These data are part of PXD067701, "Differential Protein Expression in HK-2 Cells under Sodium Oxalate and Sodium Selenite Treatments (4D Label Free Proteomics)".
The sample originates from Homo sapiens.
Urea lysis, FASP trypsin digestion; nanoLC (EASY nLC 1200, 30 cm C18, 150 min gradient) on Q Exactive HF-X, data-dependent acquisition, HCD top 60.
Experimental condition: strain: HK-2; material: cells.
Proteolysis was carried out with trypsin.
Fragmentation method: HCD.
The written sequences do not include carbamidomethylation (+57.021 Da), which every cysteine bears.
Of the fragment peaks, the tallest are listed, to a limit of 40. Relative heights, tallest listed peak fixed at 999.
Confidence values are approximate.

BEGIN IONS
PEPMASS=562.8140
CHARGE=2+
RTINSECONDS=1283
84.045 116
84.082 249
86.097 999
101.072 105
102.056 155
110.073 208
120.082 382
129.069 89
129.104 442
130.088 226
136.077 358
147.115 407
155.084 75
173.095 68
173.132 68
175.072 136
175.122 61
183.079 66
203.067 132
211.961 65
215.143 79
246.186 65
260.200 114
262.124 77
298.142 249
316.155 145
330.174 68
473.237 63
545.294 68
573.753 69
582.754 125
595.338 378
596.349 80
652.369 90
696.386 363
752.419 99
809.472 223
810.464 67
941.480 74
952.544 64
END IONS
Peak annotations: y(1) 175.122, y(5) 595.338, y(6) 696.386, y(7) 809.472, b(2) 203.067, b(3) 316.155, b(3)-H2O 298.142, a(2) 175.072, int. IT 215.143, Imm-L/I 86.097, Imm-H 110.073
First choice: DSLITPHVSR
Est. probability: 0.99
Chemical formula: C48H81N15O16
Theoretical neutral mass: 1123.5986 Da
Bonds covered: 5 of 9
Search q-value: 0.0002
Neutral mass: 1123.613 Da
Order taken from the database: D1-S2, P6-S9